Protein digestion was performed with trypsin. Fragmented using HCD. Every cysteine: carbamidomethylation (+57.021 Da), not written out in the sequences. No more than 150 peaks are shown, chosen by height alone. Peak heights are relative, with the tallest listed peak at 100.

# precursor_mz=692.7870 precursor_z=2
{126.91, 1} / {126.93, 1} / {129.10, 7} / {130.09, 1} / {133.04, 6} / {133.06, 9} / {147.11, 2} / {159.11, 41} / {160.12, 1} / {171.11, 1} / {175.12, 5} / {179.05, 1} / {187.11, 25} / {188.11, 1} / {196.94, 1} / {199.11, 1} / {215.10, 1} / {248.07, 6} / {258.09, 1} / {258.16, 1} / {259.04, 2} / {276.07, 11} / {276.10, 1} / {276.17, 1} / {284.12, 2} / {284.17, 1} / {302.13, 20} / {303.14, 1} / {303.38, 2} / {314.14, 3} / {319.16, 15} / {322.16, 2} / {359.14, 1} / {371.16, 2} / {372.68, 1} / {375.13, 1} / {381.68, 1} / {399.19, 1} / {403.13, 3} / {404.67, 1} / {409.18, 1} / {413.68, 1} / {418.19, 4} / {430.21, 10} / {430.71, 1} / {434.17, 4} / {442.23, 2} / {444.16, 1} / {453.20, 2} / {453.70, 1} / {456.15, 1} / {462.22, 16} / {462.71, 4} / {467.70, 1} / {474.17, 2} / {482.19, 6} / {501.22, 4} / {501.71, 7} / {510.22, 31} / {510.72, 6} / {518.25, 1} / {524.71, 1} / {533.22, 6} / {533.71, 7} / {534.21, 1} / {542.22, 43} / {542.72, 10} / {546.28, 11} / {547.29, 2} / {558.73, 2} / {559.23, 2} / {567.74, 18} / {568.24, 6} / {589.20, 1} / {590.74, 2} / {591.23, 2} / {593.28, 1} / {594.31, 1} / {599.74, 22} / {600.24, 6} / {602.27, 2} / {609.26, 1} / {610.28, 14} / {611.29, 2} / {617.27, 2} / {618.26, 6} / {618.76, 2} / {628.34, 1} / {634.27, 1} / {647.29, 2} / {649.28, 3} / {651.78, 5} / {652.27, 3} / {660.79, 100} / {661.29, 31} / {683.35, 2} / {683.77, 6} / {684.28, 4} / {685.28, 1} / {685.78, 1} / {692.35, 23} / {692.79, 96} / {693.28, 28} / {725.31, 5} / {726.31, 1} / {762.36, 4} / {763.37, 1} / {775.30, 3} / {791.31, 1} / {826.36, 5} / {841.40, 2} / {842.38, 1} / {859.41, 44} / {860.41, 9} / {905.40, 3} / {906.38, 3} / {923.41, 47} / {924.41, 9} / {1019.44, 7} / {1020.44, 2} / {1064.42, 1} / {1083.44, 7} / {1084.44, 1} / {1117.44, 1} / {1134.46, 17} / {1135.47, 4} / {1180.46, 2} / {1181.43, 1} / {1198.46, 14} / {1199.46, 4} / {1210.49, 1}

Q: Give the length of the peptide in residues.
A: Number of residues: 11.

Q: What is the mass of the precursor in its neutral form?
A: The neutral mass is 1383.559 Da, from (m/z − 1.00728) × 2.

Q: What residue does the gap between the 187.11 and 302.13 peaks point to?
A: The separation is 115.02, consistent with aspartate (D) at residue mass 115.03.

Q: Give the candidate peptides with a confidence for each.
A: SVDCPTDKCM[Oxidation]R
Assignment confidence: 0.99

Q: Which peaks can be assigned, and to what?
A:
* 660.79 = parent-64^2
* 692.79 = parent^2
* 923.41 = y_7
* 859.41 = y_7-64
* 542.22 = y_8^2
* 159.11 = a_2
* 510.22 = y_8-64^2
* 661.29 = parent-64^2 iso1
* 693.28 = parent^2 iso1
* 187.11 = b_2
* 599.74 = y_9^2
* 302.13 = b_3
* 567.74 = y_9-64^2
* 1134.46 = y_9-64
* 1198.46 = y_9
* 610.28 = y_4
* 546.28 = y_4-64
* 276.07 = internal-DC
* 542.72 = y_8^2 iso1
* 924.41 = y_7 iso1
* 860.41 = y_7-64 iso1
* 1019.44 = y_8-64
* 1083.44 = y_8
* 533.71 = y_8-17^2
* 600.24 = y_9^2 iso1
* 133.04 = imm C(cam)
* 248.07 = internal-DC-28
* 533.22 = y_8-18^2
* 510.72 = y_8-64^2 iso1
* 482.19 = y_3
* 568.24 = y_9-64^2 iso1
* 826.36 = y_6
* 175.12 = y_1
* 725.31 = y_5
* 1135.47 = y_9-64 iso1
* 762.36 = y_6-64
* 1199.46 = y_9 iso1
* 418.19 = y_3-64
* 314.14 = internal-PTD
* 775.30 = b_7
* 905.40 = y_7-18
* 906.38 = y_7-17
* 649.28 = y_10^2
* 474.17 = internal-DCPT
* 453.20 = y_7-18^2
* 442.23 = internal-PTDK
* 617.27 = y_10-64^2
* 590.74 = y_9-18^2
* 1020.44 = y_8-64 iso1
* 611.29 = y_4 iso1
* 591.23 = y_9-17^2
* 547.29 = y_4-64 iso1
* 1180.46 = y_9-18
* 284.12 = b_3-18
* 322.16 = y_2
* 534.21 = y_8-17^2 iso1
* 1084.44 = y_8 iso1
* 258.16 = y_2-64
* 413.68 = y_6^2
* 303.14 = b_3 iso1
* 160.12 = a_2 iso1
* 1181.43 = y_9-17
* 444.16 = b_4-18
* 404.67 = y_6-18^2
* 171.11 = internal-PT-28
* 453.70 = y_7-17^2
* 375.13 = internal-VDC
* 763.37 = y_6-64 iso1
* 359.14 = internal-CPT
* 199.11 = internal-PT
* 188.11 = b_2 iso1
* 258.09 = internal-CP
* 726.31 = y_5 iso1
* 215.10 = internal-VD
* 381.68 = y_6-64^2

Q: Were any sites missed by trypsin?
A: The missed-cleavage count is 1, with no cut after K8.

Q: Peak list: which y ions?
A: y1, y2, y3, y4, y5, y6, y7, y8, y9 and y10.

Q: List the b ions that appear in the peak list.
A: b2, b3 and b7.

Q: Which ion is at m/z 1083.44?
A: Ion y_8 is the peak at m/z 1083.44: the last 8 residues (CPTDKCMR), charge 1+.